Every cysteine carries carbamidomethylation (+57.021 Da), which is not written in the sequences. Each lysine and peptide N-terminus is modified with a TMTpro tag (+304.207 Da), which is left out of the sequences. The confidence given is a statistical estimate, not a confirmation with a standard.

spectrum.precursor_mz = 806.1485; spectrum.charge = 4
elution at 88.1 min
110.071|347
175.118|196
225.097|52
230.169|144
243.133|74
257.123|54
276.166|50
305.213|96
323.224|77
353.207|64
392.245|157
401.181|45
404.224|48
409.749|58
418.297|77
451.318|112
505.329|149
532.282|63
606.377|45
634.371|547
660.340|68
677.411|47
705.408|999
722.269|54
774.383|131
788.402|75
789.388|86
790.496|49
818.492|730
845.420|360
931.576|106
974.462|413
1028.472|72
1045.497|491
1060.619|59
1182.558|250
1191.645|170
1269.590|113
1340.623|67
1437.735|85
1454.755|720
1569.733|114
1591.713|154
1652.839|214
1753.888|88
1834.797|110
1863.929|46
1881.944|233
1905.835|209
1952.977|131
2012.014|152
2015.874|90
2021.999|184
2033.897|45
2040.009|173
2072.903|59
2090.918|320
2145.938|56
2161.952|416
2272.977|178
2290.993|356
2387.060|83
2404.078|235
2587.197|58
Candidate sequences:
1. SIEALLEAGQAQDTQASHAEANQQQTR with a sodium ion in place of a proton (+21.982 Da) (unlocalised)	0.90
What each peak is: [(175.118, "y(1)+ +R"), (276.166, "y(2)+ +T"), (404.224, "y(3)+ +Q"), (532.282, "y(4)+ +Q"), (660.340, "y(5)+ +Q"), (774.383, "y(6)+ +N"), (845.420, "y(7)+ +A"), (974.462, "y(8)+ +E"), (1045.497, "y(9)+ +A"), (1182.558, "y(10)+ +H"), (1269.590, "y(11)+ +S"), (1340.623, "y(12)+ +A"), (1569.733, "y(14)+ +TQ"), (1834.797, "y(16)+ +QD[+21.9819]"), (1905.835, "y(17)+ +A"), (2033.897, "y(18)+ +Q"), (2090.918, "y(19)+ +G"), (2161.952, "y(20)+ +A"), (2290.993, "y(21)+ +E"), (2404.078, "y(22)+ +L"), (392.245, "b(1)+ +S"), (505.329, "b(2)+ +I"), (634.371, "b(3)+ +E"), (705.408, "b(4)+ +A"), (818.492, "b(5)+ +L"), (931.576, "b(6)+ +L"), (1060.619, "b(7)+ +E"), (1652.839, "b(13)+"), (1753.888, "b(14)+ +T"), (1881.944, "b(15)+ +Q"), (1952.977, "b(16)+ +A"), (2040.009, "b(17)+ +S"), (1028.472, "y(9)-NH3+"), (2015.874, "y(18)-H2O+"), (2072.903, "y(19)-H2O+"), (2272.977, "y(21)-H2O+"), (2387.060, "y(22)-NH3+"), (1863.929, "b(15)-H2O+"), (2021.999, "b(17)-H2O+"), (606.377, "a(3)+"), (677.411, "a(4)+"), (790.496, "a(5)+"), (2012.014, "a(17)+"), (225.097, "int. SH"), (243.133, "int. IE"), (257.123, "int. QQ"), (110.071, "imm. H"), (305.213, "intact tag")]

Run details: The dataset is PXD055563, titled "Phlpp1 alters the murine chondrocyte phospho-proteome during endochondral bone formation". Organism(s): Mus musculus. Recorded for this sample: material: chondrocytes; extract: total protein (unenriched); fraction: 11. Digested with trypsin. Which instrument? Orbitrap Fusion Lumos.